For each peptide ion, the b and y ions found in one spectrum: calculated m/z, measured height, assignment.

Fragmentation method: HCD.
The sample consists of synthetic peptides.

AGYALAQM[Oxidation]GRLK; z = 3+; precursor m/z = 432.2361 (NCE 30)
129.066 23 b2
147.113 10 y1
260.197 5 y2
292.129 61 b3
310.681 3 y5^2+
363.166 9 b4
374.710 19 y6^2+
410.229 58 y7^2+
416.298 5 y3
466.771 74 y8^2+
473.319 23 y4
476.250 3 b5
502.289 100 y9^2+
583.821 23 y10^2+
612.332 55 y11^2+
620.355 30 y5
748.413 28 y6
819.451 39 y7
932.535 11 y8
1003.572 6 y9

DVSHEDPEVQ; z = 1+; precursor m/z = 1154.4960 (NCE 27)
439.194 14 b4
472.240 8 y4
568.236 31 b5
587.267 3 y5
683.263 100 b6
716.310 2 y6
780.316 3 b7
853.369 11 y7
909.358 29 b8
940.401 12 y8
1008.427 54 b9
1039.469 3 y9

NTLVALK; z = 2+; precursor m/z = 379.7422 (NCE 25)
147.113 32 y1
216.098 33 b2
260.197 22 y2
272.197 2 y5^2+
322.721 5 y6^2+
329.182 6 b3
331.234 60 y3
428.250 1 b4
430.302 100 y4
543.386 98 y5
644.434 23 y6

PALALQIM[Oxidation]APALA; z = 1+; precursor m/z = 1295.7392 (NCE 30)
169.097 15 b2
282.181 35 b3
353.218 65 b4
371.229 22 y4
442.266 8 y5
466.302 46 b5
594.361 100 b6
707.445 52 b7
854.480 34 b8
925.518 49 b9
1093.607 8 b11
1206.692 5 b12

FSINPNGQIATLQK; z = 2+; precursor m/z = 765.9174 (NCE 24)
147.113 7 y1
235.108 20 b2
275.171 9 y2
348.192 7 b3
388.255 10 y3
462.235 39 b4
489.303 15 y4
535.304 46 y10^2+
559.287 2 b5
560.340 17 y5
592.325 37 y11^2+
648.867 9 y12^2+
673.330 1 b6
673.424 8 y6
692.383 2 y13^2+
730.352 1 b7
801.483 3 y7
858.410 2 b8
858.504 10 y8
971.495 2 b9
972.547 6 y9
1042.532 2 b10
1069.600 100 y10
1143.579 1 b11
1183.643 23 y11
1296.727 2 y12

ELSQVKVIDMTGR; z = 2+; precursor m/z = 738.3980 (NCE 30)
175.119 6 y1
232.140 5 y2
243.134 16 b2
330.166 4 b3
333.188 6 y3
458.225 17 b4
460.255 8 y8^2+
464.229 51 y4
509.789 5 y9^2+
557.293 18 b5
573.819 10 y10^2+
579.255 25 y5
617.335 65 y11^2+
673.877 18 y12^2+
692.340 51 y6
784.456 13 b7
791.408 77 y7
897.540 5 b8
919.503 100 y8
1012.567 10 b9
1018.571 39 y9
1146.630 8 y10
1233.662 19 y11

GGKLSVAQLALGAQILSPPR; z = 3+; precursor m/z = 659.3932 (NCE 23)
175.119 4 y1
243.145 2 b3
272.172 4 y2
356.229 2 b4
369.224 100 y3
371.216 7 b8^2+
405.745 7 y7^2+
427.758 15 b9^2+
443.261 3 b5
456.257 83 y4
463.277 22 b10^2+
469.775 2 y9^2+
519.819 8 b11^2+
526.317 9 y10^2+
542.330 6 b6
548.330 8 b12^2+
569.341 77 y5
583.848 6 b13^2+
613.367 5 b7
618.377 1 y12^2+
647.878 26 b14^2+
682.425 36 y6
704.420 35 b15^2+
741.425 17 b8
760.962 16 b16^2+
804.478 25 b17^2+
810.483 23 y7
854.509 9 b9
881.520 14 y8
925.547 29 b10
938.542 52 y9
1038.631 12 b11
1051.626 18 y10
1122.663 6 y11
1166.689 8 b13
1294.748 5 b14

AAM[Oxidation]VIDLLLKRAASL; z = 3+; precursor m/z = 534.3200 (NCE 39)
132.102 12 y1
143.081 48 b2
219.134 9 y2
290.117 29 b3
323.206 4 y6^2+
379.748 13 y7^2+
389.185 4 b4
436.290 19 y8^2+
492.832 33 y9^2+
517.309 30 y5
550.345 38 y10^2+
606.887 42 y11^2+
617.296 2 b6
645.404 75 y6
656.422 31 y12^2+
729.939 5 y13^2+
758.488 100 y7
871.572 57 y8
984.656 30 y9
1099.683 64 y10
1212.767 27 y11
1311.836 4 y12

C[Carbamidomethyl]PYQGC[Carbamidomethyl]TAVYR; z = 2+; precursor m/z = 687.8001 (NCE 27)
175.119 18 y1
258.091 11 b2
338.182 17 y2
421.154 55 b3
437.251 7 y3
477.727 10 y8^2+
508.288 8 y4
549.213 23 b4
559.258 13 y9^2+
607.785 45 y10^2+
609.336 13 y5
766.265 4 b6
769.366 13 y6
826.388 100 y7
954.446 44 y8
1037.418 6 b9
1117.510 39 y9